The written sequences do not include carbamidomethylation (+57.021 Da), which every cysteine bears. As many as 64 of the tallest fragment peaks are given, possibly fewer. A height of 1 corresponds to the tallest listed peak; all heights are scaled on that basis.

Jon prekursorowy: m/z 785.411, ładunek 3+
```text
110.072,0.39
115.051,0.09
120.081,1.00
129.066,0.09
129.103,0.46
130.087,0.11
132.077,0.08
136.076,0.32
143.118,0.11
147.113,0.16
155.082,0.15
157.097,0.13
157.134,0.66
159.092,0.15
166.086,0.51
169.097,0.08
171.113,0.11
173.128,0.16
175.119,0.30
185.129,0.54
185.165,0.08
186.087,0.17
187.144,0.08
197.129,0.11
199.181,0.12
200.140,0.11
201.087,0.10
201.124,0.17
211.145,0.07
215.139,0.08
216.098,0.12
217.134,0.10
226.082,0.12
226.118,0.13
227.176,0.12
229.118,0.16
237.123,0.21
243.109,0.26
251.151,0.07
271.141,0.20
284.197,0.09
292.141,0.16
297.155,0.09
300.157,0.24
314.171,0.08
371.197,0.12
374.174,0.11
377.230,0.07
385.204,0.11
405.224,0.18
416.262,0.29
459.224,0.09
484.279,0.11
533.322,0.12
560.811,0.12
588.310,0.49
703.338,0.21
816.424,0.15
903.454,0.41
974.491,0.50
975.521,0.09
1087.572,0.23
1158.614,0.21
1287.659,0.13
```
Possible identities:
* LNLPDYYKIIKTPMDMGTIK 0.60
Observed mass: 2353.211 Da
Annotated peaks: y1 147.113, b9++ 560.811, y1-H2O 129.103, y1-NH3 130.087, y4-NH3++ 201.124, a2 200.140, immonium Y 136.076
Likely also present: LAVEALASLDGDLAGR [z=2] - y1 175.119, b2 185.129, b3 284.197, y4 416.262, b5 484.279, y6 588.310, y7 703.338, y8 816.424, y9 903.454, y10 974.491, y11 1087.572, y12 1158.614, y13 1287.659

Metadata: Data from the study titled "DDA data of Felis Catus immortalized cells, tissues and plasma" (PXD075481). The analysed material came from Felis catus. Sample details: material: brain tissue; health: healthy. Proteolysis: trypsin. Instrument and fragmentation method: Q Exactive HF, HCD.